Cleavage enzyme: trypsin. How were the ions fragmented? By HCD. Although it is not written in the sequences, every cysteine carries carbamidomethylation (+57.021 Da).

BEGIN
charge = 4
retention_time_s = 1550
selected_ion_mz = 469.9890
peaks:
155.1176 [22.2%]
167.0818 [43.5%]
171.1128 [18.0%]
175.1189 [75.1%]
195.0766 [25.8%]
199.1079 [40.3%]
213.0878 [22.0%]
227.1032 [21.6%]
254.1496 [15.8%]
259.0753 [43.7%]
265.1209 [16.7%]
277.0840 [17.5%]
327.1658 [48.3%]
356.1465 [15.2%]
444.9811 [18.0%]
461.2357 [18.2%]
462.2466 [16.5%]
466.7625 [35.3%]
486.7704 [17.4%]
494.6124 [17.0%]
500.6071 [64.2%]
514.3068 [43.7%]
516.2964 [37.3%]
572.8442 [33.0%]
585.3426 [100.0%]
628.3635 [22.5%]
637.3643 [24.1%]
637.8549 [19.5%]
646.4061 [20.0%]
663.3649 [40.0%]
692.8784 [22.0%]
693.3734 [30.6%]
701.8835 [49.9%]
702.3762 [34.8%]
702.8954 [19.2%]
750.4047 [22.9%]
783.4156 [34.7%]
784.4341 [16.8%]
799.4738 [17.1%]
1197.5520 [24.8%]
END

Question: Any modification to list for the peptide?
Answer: Yes - oxidation on M2.

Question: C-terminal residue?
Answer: It is arginine (R).

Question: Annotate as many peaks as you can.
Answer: y1+ +R (175.1189) | y7++ (466.7625) | y8++ +V (516.2964) | y9++ +I (572.8442) | y10++ +E (637.3643) | y11++ +E (701.8835) | y12++ +P (750.4047) | y12+++ (500.6071) | b2+ +EM[Oxidation] (277.0840) | y10-H2O++ (628.3635) | y11-H2O++ (692.8784) | y11-NH3++ (693.3734) | b2-CH4SO+ (213.0878) | b2-H2O+ (259.0753) | internal PEE (356.1465)

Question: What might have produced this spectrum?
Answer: EM[Oxidation]TPEEIVNSRPFRR
Match probability: 99%